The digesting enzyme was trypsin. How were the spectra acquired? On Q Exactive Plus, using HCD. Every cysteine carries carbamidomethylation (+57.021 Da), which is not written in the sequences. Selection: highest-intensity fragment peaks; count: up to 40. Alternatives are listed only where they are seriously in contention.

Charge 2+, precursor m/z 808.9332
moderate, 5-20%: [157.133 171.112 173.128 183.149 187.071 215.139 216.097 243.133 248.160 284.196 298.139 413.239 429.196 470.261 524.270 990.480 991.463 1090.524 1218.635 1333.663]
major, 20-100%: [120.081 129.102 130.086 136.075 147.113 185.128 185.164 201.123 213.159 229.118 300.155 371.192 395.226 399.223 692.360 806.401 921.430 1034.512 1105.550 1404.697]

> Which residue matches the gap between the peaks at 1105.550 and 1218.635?
Difference 113.085, in line with leucine or isoleucine (L/I) (residue mass 113.084).

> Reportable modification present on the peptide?
Yes, this peptide has deamidation on N8.

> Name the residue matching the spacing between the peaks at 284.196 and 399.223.
For a gap of 115.027, the match is aspartate (D), with residue mass 115.027.

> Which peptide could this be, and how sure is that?
VLADLALN(deam)NPAEFTK 95%

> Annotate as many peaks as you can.
m/z 147.11: y1
m/z 248.16: y2
m/z 395.23: y3
m/z 524.27: y4
m/z 692.36: y6
m/z 806.40: y7
m/z 921.43: y8
m/z 1034.51: y9
m/z 1105.55: y10
m/z 1218.64: y11
m/z 1333.66: y12
m/z 1404.70: y13
m/z 213.16: b2
m/z 284.20: b3
m/z 399.22: b4
m/z 129.10: y1-H2O
m/z 130.09: y1-NH3
m/z 185.16: a2
m/z 157.13: int LA-CO
m/z 185.13: int LA
m/z 187.07: int AD
m/z 201.12: int DL-CO
m/z 229.12: int DL
m/z 298.14: int PAE
m/z 300.16: int LAD
m/z 371.19: int ADLA
m/z 413.24: int LADL
m/z 120.08: imm F

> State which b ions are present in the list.
b2, b3 and b4.

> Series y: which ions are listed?
y1, y2, y3, y4, y6, y7, y8, y9, y10, y11, y12 and y13.

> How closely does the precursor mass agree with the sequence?
Computed m/z 808.9301, giving +3.8 ppm error.